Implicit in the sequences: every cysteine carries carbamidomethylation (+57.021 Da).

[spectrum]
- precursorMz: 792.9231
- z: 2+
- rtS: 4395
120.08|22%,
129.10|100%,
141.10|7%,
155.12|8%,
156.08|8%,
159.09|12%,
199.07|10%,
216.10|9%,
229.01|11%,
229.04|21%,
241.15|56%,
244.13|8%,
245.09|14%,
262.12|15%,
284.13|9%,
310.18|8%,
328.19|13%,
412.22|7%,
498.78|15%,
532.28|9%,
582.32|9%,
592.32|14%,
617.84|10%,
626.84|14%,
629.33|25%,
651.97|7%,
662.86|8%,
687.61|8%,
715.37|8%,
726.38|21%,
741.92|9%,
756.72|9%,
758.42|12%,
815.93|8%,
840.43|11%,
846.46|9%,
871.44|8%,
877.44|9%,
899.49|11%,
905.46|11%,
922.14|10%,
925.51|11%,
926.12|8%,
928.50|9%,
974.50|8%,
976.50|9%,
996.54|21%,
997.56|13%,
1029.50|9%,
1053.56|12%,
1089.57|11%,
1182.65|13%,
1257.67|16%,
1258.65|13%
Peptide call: (fo)-VLSPADKTNVKAAWG (fairly confident, 90%)
Theoretical neutral mass: 1583.8308 Da
Precursor error: +0.6 ppm
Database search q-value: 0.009
Stretches of unproven order: V1-L2, P4-A5, D6-K7, N9-V10, K11-A12, W14-G15
Marked peaks:
159.09 → immonium W
241.15 → b2
262.12 → y2
284.13 → int(PAD)
310.18 → b3-H2O
328.19 → b3
412.22 → b8-NH3++
532.28 → y5
582.32 → b11-H2O++
617.84 → b12-H2O++
626.84 → b12++
629.33 → y12++
840.43 → b8
846.46 → y8
1053.56 → b10
1089.57 → y10
1257.67 → y12

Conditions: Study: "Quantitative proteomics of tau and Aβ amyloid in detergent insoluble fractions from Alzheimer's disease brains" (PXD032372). This one is from Homo sapiens. The proteins underwent Lys-N digestion. The peptide ions were fragmented by HCD; the mass spectrometer was Orbitrap Eclipse.